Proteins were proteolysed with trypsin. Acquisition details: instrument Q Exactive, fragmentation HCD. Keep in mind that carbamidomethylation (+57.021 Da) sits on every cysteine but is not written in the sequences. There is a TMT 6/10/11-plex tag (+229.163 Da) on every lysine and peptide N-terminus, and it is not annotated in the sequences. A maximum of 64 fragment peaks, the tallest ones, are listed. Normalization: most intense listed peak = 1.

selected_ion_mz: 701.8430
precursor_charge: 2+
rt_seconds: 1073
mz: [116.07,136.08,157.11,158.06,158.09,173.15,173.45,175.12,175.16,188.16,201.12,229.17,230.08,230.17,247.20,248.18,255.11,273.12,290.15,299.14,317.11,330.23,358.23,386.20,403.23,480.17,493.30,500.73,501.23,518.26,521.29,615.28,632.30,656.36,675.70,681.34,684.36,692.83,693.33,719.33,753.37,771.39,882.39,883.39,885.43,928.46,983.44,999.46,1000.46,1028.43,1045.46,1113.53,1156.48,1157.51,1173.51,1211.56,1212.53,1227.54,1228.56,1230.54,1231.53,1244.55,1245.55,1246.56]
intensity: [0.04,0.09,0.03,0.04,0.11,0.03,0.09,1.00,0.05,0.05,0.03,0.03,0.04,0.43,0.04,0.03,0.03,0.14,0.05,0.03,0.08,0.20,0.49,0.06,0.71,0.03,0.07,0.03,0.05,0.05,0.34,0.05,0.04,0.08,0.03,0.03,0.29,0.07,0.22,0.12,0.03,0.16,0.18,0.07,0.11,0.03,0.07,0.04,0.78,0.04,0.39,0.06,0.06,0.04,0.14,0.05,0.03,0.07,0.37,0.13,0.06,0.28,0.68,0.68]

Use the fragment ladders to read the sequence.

The 2+ precursor ion, m/z 701.8430, has neutral mass 1401.671 Da.

The y-ion series, read from the C-terminus, with a start of 19.018 (water plus a proton):
y1 175.12: +156.10 = R
y2 290.15: +115.03 = D
y3 403.23: +113.08 = L/I
y4 518.26: +115.03 = D
y5 632.30: +114.04 = N
y6 719.33: +87.03 = S
y7 882.39: +163.06 = Y
y8 1045.46: +163.07 = Y
Between the last y ion and the whole peptide (MH+): 357.22 = Q with the terminal +229.16

Reading the b ions from the N-terminus, with a proton (1.007) as the start:
b1 358.23: +357.22 = Q with the terminal +229.16
b2 521.29: +163.06 = Y
b3 684.36: +163.07 = Y
b4 771.39: +87.03 = S
b5 885.43: +114.04 = N
b6 1000.46: +115.03 = D
b7 1113.53: +113.07 = L/I
b8 1228.56: +115.03 = D
Subtract the last b ion from the whole peptide (MH+, less water): 156.11 = R

Matched peptide: QYYSNDLDR. Calculated mass: 1401.673 Da. Note that the steps do not separate L from I.

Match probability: 0.99
Ions assigned: imm Y 136.08, y1-18 157.11, y1-17 158.09, y1 175.12, int. ND 230.08, whole tag 230.17, y2-17 273.12, y2 290.15, int. SND 317.11, a1 330.23, b1 358.23, y3-17 386.20, y3 403.23, int. YSND 480.17, a2 493.30, y4-17 501.23, y4 518.26, b2 521.29, y5-17 615.28, y5 632.30, a3 656.36, b3 684.36, prec-18^2 692.83, prec-17^2 693.33, y6 719.33, b4-18 753.37, b4 771.39, y7 882.39, b5 885.43, b6-17 983.44, b6 1000.46, y8-17 1028.43, y8 1045.46, b7 1113.53, b8 1228.56